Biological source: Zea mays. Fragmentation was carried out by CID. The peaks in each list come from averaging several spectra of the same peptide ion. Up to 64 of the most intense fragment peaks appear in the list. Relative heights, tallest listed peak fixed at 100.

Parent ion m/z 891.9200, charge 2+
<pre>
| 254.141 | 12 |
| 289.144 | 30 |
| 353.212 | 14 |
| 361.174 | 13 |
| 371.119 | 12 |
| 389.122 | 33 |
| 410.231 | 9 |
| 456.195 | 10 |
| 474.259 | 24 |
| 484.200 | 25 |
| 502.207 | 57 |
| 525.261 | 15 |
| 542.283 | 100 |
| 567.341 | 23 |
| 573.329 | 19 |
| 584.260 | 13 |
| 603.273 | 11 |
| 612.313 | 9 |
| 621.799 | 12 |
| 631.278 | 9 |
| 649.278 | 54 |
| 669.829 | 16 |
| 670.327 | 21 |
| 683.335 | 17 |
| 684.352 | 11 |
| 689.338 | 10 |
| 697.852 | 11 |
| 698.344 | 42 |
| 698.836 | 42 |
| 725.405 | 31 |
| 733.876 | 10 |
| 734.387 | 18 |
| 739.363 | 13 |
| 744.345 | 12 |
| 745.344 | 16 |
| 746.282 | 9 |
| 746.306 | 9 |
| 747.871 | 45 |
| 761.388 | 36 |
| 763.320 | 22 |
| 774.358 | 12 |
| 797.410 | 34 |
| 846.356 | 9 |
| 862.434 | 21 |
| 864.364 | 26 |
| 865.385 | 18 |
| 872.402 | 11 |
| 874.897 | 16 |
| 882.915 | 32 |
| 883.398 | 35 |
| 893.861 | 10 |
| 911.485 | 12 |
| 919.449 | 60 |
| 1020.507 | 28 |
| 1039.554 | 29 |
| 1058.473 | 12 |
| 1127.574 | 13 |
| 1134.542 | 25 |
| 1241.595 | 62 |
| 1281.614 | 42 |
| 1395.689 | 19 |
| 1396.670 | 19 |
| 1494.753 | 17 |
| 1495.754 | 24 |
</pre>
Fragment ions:
- 361.174: y(3)
- 474.259: y(4)
- 573.329: y(5)
- 761.388: y(7)
- 862.434: y(8)
- 919.449: y(9)
- 1020.507: y(10)
- 1134.542: y(11)
- 1281.614: y(12)
- 697.852: y(13)++
- 1495.754: y(14)
- 389.122: b(4)
- 502.207: b(5)
- 649.278: b(6)
- 763.320: b(7)
- 864.364: b(8)
- 744.345: y(7)-NH3
- 689.338: y(13)-NH3++
- 739.363: y(14)-H2O++
- 371.119: b(4)-H2O
- 484.200: b(5)-H2O
- 631.278: b(6)-H2O
- 746.306: b(7)-NH3
- 846.356: b(8)-H2O
- 882.915: p-H2O++
- 883.398: p-NH3++
Call: N[Deamidated]DGTIFNTGTGMVLDAR, almost certain, 99%
Modifications: deamidation on N1
Monoisotopic mass: 1781.8254 Da
Backbone bonds with an ion: 11 of 16
Order taken from the database: N1-G3, G11-M12, D15-R17